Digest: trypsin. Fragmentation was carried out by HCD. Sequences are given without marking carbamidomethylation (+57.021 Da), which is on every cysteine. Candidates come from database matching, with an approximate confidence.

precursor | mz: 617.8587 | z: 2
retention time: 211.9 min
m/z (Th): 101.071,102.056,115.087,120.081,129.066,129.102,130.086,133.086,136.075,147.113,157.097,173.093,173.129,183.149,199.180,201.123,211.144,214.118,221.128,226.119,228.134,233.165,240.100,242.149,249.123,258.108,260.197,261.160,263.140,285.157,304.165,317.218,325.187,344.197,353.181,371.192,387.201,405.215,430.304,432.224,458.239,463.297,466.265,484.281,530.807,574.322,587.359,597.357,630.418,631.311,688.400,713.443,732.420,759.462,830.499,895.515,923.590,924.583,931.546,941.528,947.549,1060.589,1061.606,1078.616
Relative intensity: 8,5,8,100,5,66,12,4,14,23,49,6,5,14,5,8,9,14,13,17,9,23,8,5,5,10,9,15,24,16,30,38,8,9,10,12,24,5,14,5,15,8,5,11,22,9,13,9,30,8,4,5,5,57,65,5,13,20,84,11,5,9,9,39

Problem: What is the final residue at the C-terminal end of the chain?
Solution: Lysine (K).

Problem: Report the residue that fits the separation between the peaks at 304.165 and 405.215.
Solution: The step is 101.050; threonine (T) has residue mass 101.048 and matches it.

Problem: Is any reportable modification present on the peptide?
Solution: Yes. Mods: carbamylation on the N-terminus.

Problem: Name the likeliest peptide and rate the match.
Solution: [Carbamyl]-LFTAESLIGLK, confident, 99%

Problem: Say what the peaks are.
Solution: 102.056 [imm. E] | 120.081 [imm. F] | 129.102 [a1] | 130.086 [y1-NH3] | 147.113 [y1] | 157.097 [b1] | 173.093 [internal TA] | 173.129 [internal SL-CO] | 201.123 [internal SL] | 221.128 [internal FT-CO] | 249.123 [internal FT] | 260.197 [y2] | 304.165 [b2] | 317.218 [y3] | 387.201 [b3-H2O] | 405.215 [b3] | 430.304 [y4] | 458.239 [b4-H2O] | 530.807 [y10-H2O²⁺] | 630.418 [y6] | 759.462 [y7] | 830.499 [y8] | 931.546 [y9] | 1078.616 [y10]